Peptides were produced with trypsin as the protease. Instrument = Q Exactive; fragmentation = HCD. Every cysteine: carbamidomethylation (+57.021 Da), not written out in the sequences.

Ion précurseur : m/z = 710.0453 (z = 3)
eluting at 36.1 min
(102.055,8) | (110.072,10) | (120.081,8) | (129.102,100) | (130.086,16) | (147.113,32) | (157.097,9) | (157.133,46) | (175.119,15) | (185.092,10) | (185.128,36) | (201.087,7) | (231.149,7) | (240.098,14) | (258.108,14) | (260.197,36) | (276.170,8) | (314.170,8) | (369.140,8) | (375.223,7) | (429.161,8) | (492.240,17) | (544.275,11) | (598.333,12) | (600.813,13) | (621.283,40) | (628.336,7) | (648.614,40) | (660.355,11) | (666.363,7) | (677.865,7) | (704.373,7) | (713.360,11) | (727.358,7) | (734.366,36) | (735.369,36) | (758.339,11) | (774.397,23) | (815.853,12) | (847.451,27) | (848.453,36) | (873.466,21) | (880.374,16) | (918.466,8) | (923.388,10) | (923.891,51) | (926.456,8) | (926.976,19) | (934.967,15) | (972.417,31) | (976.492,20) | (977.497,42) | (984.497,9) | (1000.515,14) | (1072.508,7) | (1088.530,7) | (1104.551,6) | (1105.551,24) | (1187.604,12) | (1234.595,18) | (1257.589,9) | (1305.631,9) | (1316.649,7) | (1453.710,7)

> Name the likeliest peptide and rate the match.
KFTGIKHEWQVNGLDDIK (99%)

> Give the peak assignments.
102.055 is immonium E; 110.072 is immonium H; 120.081 is immonium F; 129.102 is y1-H2O; 130.086 is y1-NH3; 147.113 is y1; 260.197 is y2; 276.170 is b2; 375.223 is y3; 628.336 is b10 2+; 660.355 is y6; 677.865 is b11 2+; 704.373 is precursor-NH3 3+; 727.358 is y12 2+; 774.397 is y7; 873.466 is y8; 918.466 is y16-NH3 2+; 926.456 is b16-NH3 2+; 926.976 is y16 2+; 934.967 is b16 2+; 984.497 is y9-NH3; 1000.515 is y17 2+; 1187.604 is y10; 1316.649 is y11; 1453.710 is y12
Probable co-eluting peptide: LAEQELIETSER (2+, m/z 709.36): 175.119 is y1; 185.128 is b2; 314.170 is b3; 492.240 is y4; 621.283 is y5; 734.366 is y6; 847.451 is y7; 976.492 is y8; 1104.551 is y9